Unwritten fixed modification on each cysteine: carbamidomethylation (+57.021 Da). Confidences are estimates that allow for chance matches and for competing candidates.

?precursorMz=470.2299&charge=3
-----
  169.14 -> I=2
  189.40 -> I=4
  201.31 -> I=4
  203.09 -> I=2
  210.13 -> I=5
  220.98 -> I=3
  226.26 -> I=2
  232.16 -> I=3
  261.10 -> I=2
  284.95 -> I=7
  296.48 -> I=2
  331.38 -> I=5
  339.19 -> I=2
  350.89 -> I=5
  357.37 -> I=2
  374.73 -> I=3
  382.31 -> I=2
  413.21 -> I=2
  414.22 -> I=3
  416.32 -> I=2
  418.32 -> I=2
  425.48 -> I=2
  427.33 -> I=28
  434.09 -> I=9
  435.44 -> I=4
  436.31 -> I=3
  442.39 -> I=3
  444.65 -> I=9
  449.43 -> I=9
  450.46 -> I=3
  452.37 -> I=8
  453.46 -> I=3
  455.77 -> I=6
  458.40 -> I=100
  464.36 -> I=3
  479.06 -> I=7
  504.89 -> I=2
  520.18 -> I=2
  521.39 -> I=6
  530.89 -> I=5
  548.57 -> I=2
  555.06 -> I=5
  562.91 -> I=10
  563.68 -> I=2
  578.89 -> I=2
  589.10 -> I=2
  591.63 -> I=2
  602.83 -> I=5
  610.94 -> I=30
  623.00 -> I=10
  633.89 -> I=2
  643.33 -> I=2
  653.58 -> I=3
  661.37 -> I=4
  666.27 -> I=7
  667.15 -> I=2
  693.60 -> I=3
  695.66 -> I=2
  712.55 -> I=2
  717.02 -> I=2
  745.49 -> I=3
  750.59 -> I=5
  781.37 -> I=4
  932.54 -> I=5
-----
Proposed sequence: STTEHPDFYAIK
Conf.: 85%
Chemical formula: C64H93N15O21
Calculated monoisotopic mass: 1407.6670 Da
Error: +0.6 ppm
Share of listed intensity explained: 47%
Fragment assignments: y3 331.38, y7²⁺ 427.33, b8-H2O²⁺ 449.43, b8²⁺ 458.40, y10²⁺ 610.94, b11-H2O²⁺ 623.00, y11²⁺ 661.37

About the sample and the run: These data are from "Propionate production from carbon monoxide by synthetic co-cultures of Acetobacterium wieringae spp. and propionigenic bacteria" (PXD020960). The study's record names Acetobacterium wieringae and Anaerotignum neopropionicum DSM 3847. Experimental condition: strain: Acetobacterium wieringae strain JM + Anaerotignum neopropionicum DSM 3847; material: cell pellet; treatment: carbon monoxide with 20 mM acetate; medium: basal medium with 1 mM formate, 0.1 g/L yeast extract, 20 mM acetate, CO/N2/CO2 (50:30:20) headspace; time: day 4; extract: SDS lysate, in-gel trypsin digest; fraction: gel slice 2. Digested with trypsin. Instrument and fragmentation method: LTQ Orbitrap, CID. MS2 resolution: low (0.5 m/z tolerance).